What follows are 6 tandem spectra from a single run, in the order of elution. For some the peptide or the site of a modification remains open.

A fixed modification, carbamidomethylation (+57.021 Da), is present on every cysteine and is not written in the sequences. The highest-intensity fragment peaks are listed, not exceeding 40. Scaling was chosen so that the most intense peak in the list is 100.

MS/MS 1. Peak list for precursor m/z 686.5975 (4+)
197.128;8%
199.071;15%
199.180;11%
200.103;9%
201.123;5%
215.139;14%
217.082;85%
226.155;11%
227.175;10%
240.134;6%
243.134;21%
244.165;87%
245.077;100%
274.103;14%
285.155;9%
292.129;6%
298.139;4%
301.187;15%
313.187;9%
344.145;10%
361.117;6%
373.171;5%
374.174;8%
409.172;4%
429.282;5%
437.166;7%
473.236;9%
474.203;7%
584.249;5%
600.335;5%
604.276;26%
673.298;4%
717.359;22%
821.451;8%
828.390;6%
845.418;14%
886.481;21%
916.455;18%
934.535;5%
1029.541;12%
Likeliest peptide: DEVSADYIAHEKEILLAQIMNDPK selected as M+1
Estimated probability: 0.90
Annotation:
244.17 → y2 +PK
473.24 → y4 +ND
604.28 → y5 +M
717.36 → y6 +I
845.42 → y7 +Q
916.46 → y8 +A
1029.54 → y9 +L
821.45 → y14²⁺
245.08 → b2 +DE
344.15 → b3 +V
226.16 → y2-H2O
828.39 → y7-NH3
217.08 → a2
199.18 → int(IL-CO)
200.10 → int(AQ)
215.14 → int(EI-CO)
227.18 → int(IL)
243.13 → int(EI)
274.10 → int(SAD)
313.19 → int(LAQ)
361.12 → int(MND)
373.17 → int(VSAD)
437.17 → int(SADY)
474.20 → int(IMND)

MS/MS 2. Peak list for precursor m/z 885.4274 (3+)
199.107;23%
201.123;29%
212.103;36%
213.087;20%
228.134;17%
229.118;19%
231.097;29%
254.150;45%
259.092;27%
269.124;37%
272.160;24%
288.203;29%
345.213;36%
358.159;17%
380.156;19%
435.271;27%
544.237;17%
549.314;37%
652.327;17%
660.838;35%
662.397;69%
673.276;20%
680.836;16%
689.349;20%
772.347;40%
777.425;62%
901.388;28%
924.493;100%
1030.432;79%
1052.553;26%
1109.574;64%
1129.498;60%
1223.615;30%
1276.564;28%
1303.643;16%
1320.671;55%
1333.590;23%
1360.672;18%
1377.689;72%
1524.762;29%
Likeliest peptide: KNEGDEVEEVFGPNGQFDLNFIR selected as M+1
Estimated probability: 0.99
Annotation:
288.20 → y2 +IR
435.27 → y3 +F
549.31 → y4 +N
662.40 → y5 +L
777.43 → y6 +D
924.49 → y7 +F
1052.55 → y8 +Q
1109.57 → y9 +G
1223.62 → y10 +N
1320.67 → y11 +P
660.84 → y11²⁺
1377.69 → y12 +G
689.35 → y12²⁺
1524.76 → y13 +F
544.24 → b5
673.28 → b6 +E
772.35 → b7 +V
901.39 → b8 +E
1030.43 → b9 +E
1129.50 → b10 +V
1276.56 → b11 +F
1333.59 → b12 +G
1303.64 → y11-NH3
652.33 → y11-NH3²⁺
1360.67 → y12-NH3
680.84 → y12-NH3²⁺
201.12 → int(EV-CO)
212.10 → int(PN)
228.13 → int(LN)
229.12 → int(EV)
231.10 → int(EE-CO)
259.09 → int(EE)
269.12 → int(GPN)
358.16 → int(EVE)

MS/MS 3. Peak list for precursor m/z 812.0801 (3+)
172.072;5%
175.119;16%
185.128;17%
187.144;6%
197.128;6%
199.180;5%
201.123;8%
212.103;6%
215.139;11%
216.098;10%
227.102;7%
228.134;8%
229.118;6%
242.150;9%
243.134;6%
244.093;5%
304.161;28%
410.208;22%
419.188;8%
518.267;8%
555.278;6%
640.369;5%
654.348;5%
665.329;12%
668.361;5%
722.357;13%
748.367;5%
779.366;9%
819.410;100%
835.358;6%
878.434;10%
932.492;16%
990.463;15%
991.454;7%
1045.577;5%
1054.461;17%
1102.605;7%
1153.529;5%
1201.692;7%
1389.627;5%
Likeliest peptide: SDNATFAQPETGLGIIPGFGGTQR
Estimated probability: 0.90
Annotation:
175.12 → y1 +R
518.27 → y5
665.33 → y6 +F
722.36 → y7 +G
819.41 → y8 +P
410.21 → y8²⁺
932.49 → y9 +I
1045.58 → y10 +I
1102.61 → y11 +G
835.36 → b8
1389.63 → b14
216.10 → int(GGT)
227.10 → int(PE)
228.13 → int(GLG)
555.28 → int(PETGLG)

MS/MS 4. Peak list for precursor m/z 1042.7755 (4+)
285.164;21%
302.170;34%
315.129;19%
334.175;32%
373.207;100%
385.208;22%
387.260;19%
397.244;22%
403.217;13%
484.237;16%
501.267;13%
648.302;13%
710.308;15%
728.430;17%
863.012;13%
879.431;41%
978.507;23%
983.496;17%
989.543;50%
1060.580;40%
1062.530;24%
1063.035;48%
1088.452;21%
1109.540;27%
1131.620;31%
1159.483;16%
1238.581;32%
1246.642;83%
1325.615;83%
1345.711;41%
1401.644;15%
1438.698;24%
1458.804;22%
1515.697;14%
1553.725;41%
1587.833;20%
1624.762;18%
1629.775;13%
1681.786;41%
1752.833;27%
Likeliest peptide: ISTITGDAVEHPGNFLYNIGTSYQELVDAAGGFKVQPEK selected as M+2
Estimated probability: 0.50
Other possibilities: ISTITGDAVEHPGNFLYN(deam)IGTSYQELVDAAGGFKVQPEK selected as M+1, 0.20; ISTITGDAVEHPGN(deam)FLYNIGTSYQELVDAAGGFKVQPEK selected as M+1, 0.20
The 1 Da shift has two readings: isotope or deamidation.
Annotation, taking the likeliest candidate:
373.21 → y3 +PEK
501.27 → y4 +Q
728.43 → y6 +KV
989.54 → y9 +GGF
1060.58 → y10 +A
1131.62 → y11 +A
1246.64 → y12 +D
1345.71 → y13 +V
1458.80 → y14 +L
1587.83 → y15 +E
983.50 → y18²⁺ +SYQ
1062.53 → y20²⁺ +GT
302.17 → b3 +IST
484.24 → y4-NH3
397.24 → b4-H2O
315.13 → int(DAAG)
403.22 → int(STIT)
1063.04 → y20²⁺+i

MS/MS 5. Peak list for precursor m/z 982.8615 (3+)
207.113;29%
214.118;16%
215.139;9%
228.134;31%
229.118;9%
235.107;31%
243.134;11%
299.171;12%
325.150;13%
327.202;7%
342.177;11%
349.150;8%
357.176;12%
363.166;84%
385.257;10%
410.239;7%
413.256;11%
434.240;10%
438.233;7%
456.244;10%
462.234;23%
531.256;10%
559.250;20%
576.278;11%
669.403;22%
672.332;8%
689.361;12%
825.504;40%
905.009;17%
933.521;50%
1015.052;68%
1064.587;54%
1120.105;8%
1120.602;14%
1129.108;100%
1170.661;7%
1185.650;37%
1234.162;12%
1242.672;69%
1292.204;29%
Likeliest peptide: YAQVNIEVYGGAILNTWLDRPLGVAGR selected as M+1
Estimated probability: 0.90
Annotation:
669.40 → y7
825.50 → y8 +R
413.26 → y8²⁺
905.01 → y17²⁺
933.52 → y18²⁺ +G
1015.05 → y19²⁺ +Y
1064.59 → y20²⁺ +V
1129.11 → y21²⁺ +E
1185.65 → y22²⁺ +I
1242.67 → y23²⁺ +N
1292.20 → y24²⁺ +V
235.11 → b2 +YA
363.17 → b3 +Q
462.23 → b4 +V
576.28 → b5 +N
689.36 → b6 +I
1120.11 → y21-H2O²⁺
1120.60 → y21-NH3²⁺
1234.16 → y23-NH3²⁺
559.25 → b5-NH3
672.33 → b6-NH3
207.11 → a2
434.24 → a4
214.12 → int(VN)
215.14 → int(IE-CO)
228.13 → int(QV)
229.12 → int(EV)
243.13 → int(IE)
299.17 → int(AQV)
327.20 → int(VNI)
342.18 → int(QVN)
349.15 → int(YGGA)
357.18 → int(NIE)
456.24 → int(VNIE)

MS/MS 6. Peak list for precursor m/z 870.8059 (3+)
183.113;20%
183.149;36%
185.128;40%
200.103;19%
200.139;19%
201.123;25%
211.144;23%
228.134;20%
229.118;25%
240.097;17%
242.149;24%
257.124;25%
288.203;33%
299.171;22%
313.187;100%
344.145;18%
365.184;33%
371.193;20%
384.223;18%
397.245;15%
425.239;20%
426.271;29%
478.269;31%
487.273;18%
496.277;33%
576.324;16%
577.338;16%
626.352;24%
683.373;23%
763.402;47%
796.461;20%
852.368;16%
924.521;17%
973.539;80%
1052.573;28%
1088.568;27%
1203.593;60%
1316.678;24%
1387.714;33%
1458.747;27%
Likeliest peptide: IAQIAEGLQQVAALDDPIGEVLSMK selected as M+1
Estimated probability: 0.99
Annotation:
365.18 → y3 +SMK
478.27 → y4 +L
577.34 → y5 +V
763.40 → y7 +GE
973.54 → y9 +PI
487.27 → y9²⁺
1088.57 → y10 +D
1203.59 → y11 +D
1316.68 → y12 +L
1387.71 → y13 +A
1458.75 → y14 +A
185.13 → b2 +IA
313.19 → b3 +Q
426.27 → b4 +I
626.35 → b6 +AE
683.37 → b7 +G
796.46 → b8 +L
924.52 → b9 +Q
1052.57 → b10 +Q
183.11 → int(LS-H2O)
183.15 → int(PI-CO)
200.10 → int(AQ)
200.14 → int(QV-CO)
201.12 → int(LS)
211.14 → int(PI)
228.13 → int(QV)
229.12 → int(LD)
242.15 → int(QI)
257.12 → int(QQ)
299.17 → int(GLQ)
344.15 → int(LDD)
371.19 → int(IAEG)
384.22 → int(AQIA)
496.28 → int(PIGEV)

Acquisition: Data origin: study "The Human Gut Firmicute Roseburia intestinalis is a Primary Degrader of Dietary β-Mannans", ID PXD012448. Source organism: Roseburia intestinalis L1-82. The sample: strain: L1-82; genome: PRJNA30005; medium: YCFA with 0.5% glucose; time: mid-exponential phase. Protease for the digest: trypsin. The spectra come from Q Exactive, and fragmentation was by HCD.